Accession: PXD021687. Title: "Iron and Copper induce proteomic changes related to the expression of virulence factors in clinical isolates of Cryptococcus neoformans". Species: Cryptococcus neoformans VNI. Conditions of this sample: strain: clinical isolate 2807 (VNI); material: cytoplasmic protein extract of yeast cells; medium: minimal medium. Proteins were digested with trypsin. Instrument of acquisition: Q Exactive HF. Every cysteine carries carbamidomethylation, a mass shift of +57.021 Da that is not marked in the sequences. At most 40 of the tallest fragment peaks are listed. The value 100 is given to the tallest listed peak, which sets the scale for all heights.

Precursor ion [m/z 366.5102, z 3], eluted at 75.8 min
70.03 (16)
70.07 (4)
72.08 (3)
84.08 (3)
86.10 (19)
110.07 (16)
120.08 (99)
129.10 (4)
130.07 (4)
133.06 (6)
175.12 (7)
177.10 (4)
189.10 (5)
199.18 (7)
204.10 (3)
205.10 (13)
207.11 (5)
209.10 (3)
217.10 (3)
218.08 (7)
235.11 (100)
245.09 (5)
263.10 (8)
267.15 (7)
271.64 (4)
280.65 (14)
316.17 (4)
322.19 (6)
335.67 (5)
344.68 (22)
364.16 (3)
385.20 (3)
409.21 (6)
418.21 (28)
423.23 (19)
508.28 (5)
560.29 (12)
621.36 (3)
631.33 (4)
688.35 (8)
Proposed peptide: DFFGAHTFR
Probability correct: 0.99
Molecular formula: C52H68N14O13 | Monoisotopic mass: 1096.5090 Da | Precursor mass error: -0.2 ppm | Matched intensity: 78% | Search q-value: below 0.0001 | Protein: 6-phosphogluconate dehydrogenase, decarboxylating (CNAG_07561, J9VI11) | Organism: Cryptococcus neoformans | Observed mass: 1096.509 Da | Order not shown by the fragments: D1-F2
Peaks accounted for:
235.11 a2
120.08 Imm-F
418.21 y7 2+
344.68 y6 2+
423.23 y3
110.07 Imm-H
280.65 y4 2+
205.10 int FG
560.29 y4
688.35 y6
263.10 b2
175.12 y1
409.21 y7-H2O 2+
322.19 y2
335.67 y6-H2O 2+
245.09 b2-H2O
631.33 y5
177.10 int FG-CO
316.17 y5 2+
271.64 y4-H2O 2+
209.10 int AH